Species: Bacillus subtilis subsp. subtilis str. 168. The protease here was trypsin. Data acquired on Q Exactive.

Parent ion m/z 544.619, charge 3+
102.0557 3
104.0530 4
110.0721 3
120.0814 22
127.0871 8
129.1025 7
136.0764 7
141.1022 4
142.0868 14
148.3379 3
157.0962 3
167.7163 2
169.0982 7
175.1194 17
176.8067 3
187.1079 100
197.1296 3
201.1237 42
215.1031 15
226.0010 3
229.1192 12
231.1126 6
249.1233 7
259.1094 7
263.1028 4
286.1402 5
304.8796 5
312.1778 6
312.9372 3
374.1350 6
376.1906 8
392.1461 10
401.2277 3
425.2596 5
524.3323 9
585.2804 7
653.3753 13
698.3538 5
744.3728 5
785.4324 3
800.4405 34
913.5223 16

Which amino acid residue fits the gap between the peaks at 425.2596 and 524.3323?
Gap of 99.0727 observed, consistent with residue mass 99.0684 for valine (V).

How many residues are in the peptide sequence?
The peptide has 13 residues.

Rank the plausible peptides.
DVEFDLLFEVLHR (near certain)

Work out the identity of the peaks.
102.0557 immonium E, 110.0721 immonium H, 120.0814 immonium F, 175.1194 y1+, 187.1079 a2+, 201.1237 VE-CO internal, 215.1031 b2+, 229.1192 VE internal, 263.1028 FD internal, 312.1778 y2+, 374.1350 EFD-H2O internal, 392.1461 EFD internal, 425.2596 y3+, 524.3323 y4+, 653.3753 y5+, 800.4405 y6+, 913.5223 y7+

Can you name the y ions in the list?
y1, y2, y3, y4, y5, y6 and y7.

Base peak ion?
m/z 187.1079 corresponds to a2+, i.e. the first 2 residues (DV), charge 1+, minus CO.

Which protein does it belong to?
Uncharacterized protein YcdB (ycdB, O34621), residues 175 to 187.

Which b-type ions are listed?
b2.